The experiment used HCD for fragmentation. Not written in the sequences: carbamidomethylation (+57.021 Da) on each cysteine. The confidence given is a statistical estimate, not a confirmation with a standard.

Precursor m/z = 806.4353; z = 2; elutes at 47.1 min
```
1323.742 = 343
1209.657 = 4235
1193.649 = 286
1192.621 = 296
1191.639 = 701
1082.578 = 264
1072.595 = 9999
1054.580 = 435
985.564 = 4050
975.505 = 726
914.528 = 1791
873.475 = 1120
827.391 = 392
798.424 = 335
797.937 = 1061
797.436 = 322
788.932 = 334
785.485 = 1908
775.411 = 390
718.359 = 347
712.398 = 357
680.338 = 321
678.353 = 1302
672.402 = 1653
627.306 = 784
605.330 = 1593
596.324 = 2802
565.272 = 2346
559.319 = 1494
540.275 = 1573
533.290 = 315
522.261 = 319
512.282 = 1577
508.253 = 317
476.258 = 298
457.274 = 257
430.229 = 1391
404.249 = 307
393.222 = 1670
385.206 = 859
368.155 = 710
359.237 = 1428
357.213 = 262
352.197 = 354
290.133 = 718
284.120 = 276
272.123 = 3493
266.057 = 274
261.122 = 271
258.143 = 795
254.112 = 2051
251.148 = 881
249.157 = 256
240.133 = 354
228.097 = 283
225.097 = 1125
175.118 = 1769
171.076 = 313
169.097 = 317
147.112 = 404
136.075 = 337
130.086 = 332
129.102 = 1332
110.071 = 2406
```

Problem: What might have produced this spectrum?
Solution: STTLHSAEILAEIAR, confident

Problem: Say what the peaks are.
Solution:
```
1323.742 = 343 ?
1209.657 = 4235 y11
1193.649 = 286 ?
1192.621 = 296 y11-NH3
1191.639 = 701 y11-H2O
1082.578 = 264 ?
1072.595 = 9999 y10
1054.580 = 435 y10-H2O
985.564 = 4050 y9
975.505 = 726 ?
914.528 = 1791 y8
873.475 = 1120 ?
827.391 = 392 b8
798.424 = 335 ?
797.937 = 1061 ?
797.436 = 322 p-H2O^2
788.932 = 334 ?
785.485 = 1908 y7
775.411 = 390 ?
718.359 = 347 ?
712.398 = 357 y13^2
680.338 = 321 b7-H2O
678.353 = 1302 ?
672.402 = 1653 y6
627.306 = 784 b6
605.330 = 1593 y11^2
596.324 = 2802 y11-H2O^2
565.272 = 2346 ?
559.319 = 1494 y5
540.275 = 1573 b5
533.290 = 315 ?
522.261 = 319 b5-H2O
512.282 = 1577 a5
508.253 = 317 ?
476.258 = 298 ?
457.274 = 257 ?
430.229 = 1391 ?
404.249 = 307 ?
393.222 = 1670 ?
385.206 = 859 b4-H2O
368.155 = 710 ?
359.237 = 1428 y3
357.213 = 262 ?
352.197 = 354 int(TLH)
290.133 = 718 b3
284.120 = 276 ?
272.123 = 3493 b3-H2O
266.057 = 274 ?
261.122 = 271 ?
258.143 = 795 ?
254.112 = 2051 ?
251.148 = 881 int(LH)
249.157 = 256 ?
240.133 = 354 ?
228.097 = 283 ?
225.097 = 1125 int(HS)
175.118 = 1769 y1
171.076 = 313 b2-H2O
169.097 = 317 ?
147.112 = 404 ?
136.075 = 337 ?
130.086 = 332 ?
129.102 = 1332 ?
110.071 = 2406 immonium H
```